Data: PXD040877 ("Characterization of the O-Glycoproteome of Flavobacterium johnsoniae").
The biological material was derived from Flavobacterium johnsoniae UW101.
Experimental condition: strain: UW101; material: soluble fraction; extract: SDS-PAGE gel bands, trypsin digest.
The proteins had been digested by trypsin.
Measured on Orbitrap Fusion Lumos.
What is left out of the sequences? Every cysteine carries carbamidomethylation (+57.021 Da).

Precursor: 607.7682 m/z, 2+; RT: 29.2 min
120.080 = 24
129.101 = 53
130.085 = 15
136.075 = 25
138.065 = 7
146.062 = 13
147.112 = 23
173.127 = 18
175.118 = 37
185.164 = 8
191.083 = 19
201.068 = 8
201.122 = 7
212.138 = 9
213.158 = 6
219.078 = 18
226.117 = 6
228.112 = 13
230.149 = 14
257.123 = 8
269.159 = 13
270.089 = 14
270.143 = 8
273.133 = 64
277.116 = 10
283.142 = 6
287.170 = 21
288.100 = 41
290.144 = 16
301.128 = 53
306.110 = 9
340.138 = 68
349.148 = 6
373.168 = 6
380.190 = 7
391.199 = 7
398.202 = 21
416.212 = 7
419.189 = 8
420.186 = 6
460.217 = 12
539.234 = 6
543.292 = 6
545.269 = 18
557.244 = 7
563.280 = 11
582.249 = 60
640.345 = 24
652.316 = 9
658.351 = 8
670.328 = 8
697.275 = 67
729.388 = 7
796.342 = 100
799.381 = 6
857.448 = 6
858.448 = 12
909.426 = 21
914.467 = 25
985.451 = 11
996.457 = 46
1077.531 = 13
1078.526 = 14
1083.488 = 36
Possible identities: {"MSSIVDYEDR": 0.99}
Bonds covered: 9 of 9; Protein match: Beta-ketoacyl-[acyl-carrier-protein] synthase III (fabH, A5FEX0); Residues: 141-150; Taxon: Flavobacterium johnsoniae; Precursor neutral mass: 1213.522 Da; Stretches of unproven order: none
Fragment assignments: 175.118 y1 +R | 290.144 y2 +D | 582.249 y4 +YE | 697.275 y5 +D | 909.426 y7 +IV | 996.457 y8 +S | 1083.488 y9 +S | 219.078 b2 +MS | 306.110 b3 +S | 419.189 b4 +I | 796.342 b7 +VDY | 340.138 y5-H2O++ | 201.068 b2-H2O | 288.100 b3-H2O | 191.083 a2 | 391.199 a4 | 173.127 int SI-CO | 185.164 int IV-CO | 201.122 int SI | 213.158 int IV | 136.075 immonium Y